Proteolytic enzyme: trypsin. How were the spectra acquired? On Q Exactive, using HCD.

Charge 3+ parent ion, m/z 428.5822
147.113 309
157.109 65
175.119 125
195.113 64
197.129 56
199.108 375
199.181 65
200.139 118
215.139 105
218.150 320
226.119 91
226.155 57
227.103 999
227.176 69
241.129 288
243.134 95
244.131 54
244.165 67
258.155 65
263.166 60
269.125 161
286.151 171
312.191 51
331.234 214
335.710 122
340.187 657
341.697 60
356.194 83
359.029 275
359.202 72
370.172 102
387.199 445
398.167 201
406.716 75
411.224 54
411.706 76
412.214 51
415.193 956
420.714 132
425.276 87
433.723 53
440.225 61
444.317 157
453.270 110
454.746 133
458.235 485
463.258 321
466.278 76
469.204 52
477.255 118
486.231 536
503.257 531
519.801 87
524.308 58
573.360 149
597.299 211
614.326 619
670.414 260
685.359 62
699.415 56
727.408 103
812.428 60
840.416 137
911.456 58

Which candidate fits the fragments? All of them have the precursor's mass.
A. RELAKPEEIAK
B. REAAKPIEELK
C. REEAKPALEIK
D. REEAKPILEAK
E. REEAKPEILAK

Best fit: E

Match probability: 99%
Assignments: y1 at 147.113; internal PE-CO at 199.108; internal IL-CO at 199.181; y2-H2O at 200.139; internal EI-CO at 215.139; y2 at 218.150; internal KP at 226.155; internal PE at 227.103; internal IL at 227.176; internal EI at 243.134; a2 at 258.155; b2-NH3 at 269.125; b2 at 286.151; y3 at 331.234; y6^2+ at 335.710; internal PEI at 340.187; b6^2+ at 356.194; a3 at 387.199; b3-NH3 at 398.167; b7-H2O^2+ at 411.706; b3 at 415.193; b7^2+ at 420.714; y4 at 444.317; internal PEIL at 453.270; a4 at 458.235; b4-NH3 at 469.204; b8^2+ at 477.255; b4 at 486.231; internal PEILA at 524.308; y5 at 573.360; b5-NH3 at 597.299; b5 at 614.326; y6 at 670.414; a7 at 812.428; b7 at 840.416